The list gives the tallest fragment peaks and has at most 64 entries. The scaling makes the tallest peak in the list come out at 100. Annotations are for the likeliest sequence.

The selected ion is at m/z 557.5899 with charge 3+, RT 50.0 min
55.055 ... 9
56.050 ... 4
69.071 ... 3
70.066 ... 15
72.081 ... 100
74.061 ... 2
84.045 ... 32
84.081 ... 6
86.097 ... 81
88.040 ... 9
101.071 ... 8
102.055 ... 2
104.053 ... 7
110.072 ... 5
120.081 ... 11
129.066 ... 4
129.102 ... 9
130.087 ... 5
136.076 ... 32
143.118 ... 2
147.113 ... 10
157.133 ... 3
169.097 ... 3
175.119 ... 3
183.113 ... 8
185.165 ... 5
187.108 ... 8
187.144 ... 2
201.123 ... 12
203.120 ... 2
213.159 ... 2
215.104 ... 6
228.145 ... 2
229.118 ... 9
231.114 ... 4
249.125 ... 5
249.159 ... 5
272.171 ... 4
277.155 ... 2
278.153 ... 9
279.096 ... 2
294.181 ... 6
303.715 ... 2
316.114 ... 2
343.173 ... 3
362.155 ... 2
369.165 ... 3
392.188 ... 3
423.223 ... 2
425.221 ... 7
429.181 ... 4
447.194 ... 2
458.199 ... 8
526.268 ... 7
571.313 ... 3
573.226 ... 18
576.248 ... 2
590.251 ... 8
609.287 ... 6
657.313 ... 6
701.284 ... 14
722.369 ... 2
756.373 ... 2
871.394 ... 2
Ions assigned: 147.113 y1 | 74.061 y1 2+ | 278.153 y2 | 425.221 y3 | 526.268 y4 | 657.313 y5 | 756.373 y6 | 871.394 y7 | 228.145 b2 | 343.173 b3 | 458.199 b4 | 573.226 b5 | 701.284 b6 | 129.102 y1-H2O | 130.087 y1-NH3 | 447.194 int. DVMT | 72.081 V immonium | 84.045 Q-NH3 immonium | 84.081 K-NH3 immonium | 88.040 D immonium | 101.071 Q immonium | 104.053 M immonium | 120.081 F immonium
Plausible peptides:
1. RADDDQVDVMTFMK: almost certain
PTMs: none; Chemical formula: C69H111N19O25S2; Explained intensity: 49%; Bond coverage: 12 of 13; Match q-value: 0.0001; Precursor neutral mass: 1669.748 Da; Stretches of unproven order: R1-A2

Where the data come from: Sample from Fructobacillus tropaeoli. Sample details: strain: CRL 2034; material: cell-free extract; medium: MRSf; time: 24 h growth; extract: size-exclusion chromatography selenium peak fraction, trypsin digest. The peptides come from proteins digested with trypsin. Fragmentation: HCD; instrument: Q Exactive HF.